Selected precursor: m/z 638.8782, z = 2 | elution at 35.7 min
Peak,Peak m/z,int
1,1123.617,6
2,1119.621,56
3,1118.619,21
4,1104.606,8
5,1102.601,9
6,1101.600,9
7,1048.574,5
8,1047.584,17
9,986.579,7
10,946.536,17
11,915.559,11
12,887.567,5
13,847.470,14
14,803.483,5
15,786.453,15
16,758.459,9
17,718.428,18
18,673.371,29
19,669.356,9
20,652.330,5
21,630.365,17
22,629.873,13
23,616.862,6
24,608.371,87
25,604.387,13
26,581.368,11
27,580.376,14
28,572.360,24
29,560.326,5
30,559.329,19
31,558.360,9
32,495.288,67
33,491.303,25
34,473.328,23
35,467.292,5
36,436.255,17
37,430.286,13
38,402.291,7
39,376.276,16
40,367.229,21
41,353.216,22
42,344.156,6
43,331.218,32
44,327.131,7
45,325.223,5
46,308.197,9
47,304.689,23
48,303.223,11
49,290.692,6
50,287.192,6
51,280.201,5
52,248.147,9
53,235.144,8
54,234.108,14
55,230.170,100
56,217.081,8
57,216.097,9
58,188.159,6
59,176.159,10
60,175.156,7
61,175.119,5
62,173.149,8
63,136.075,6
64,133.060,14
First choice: [+229.1629]-VTENLDK[+229.1629] - 0.25; [+229.1629]-VTENDLK[+229.1629] - 0.20; [+229.1629]-ESLNVEK[+229.1629] - 0.15; [+229.1629]-TVENDLK[+229.1629] - 0.10; another sequence or form - 0.30
Precursor neutral mass: 1275.742 Da
Identified fragments, taking the likeliest candidate: intact tag 230.17; y1 376.28; a2 402.29; b2 430.29; y2 491.30; b3 559.33; y3 604.39; prec-H2O++ 629.87; prec-NH3++ 630.37; b4 673.37; y4 718.43; a5 758.46; b5 786.45; y5 847.47

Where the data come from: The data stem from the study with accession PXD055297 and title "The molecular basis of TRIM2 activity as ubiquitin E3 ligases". Organisms in this study: Homo sapiens and Mus musculus. Conditions of this sample: method: TMT isobaric labelling, high pH reversed-phase fractionation, nanoLC-MS/MS DDA; fraction: fraction 10. The proteins had been digested by trypsin. The technique used to fragment the peptides was HCD.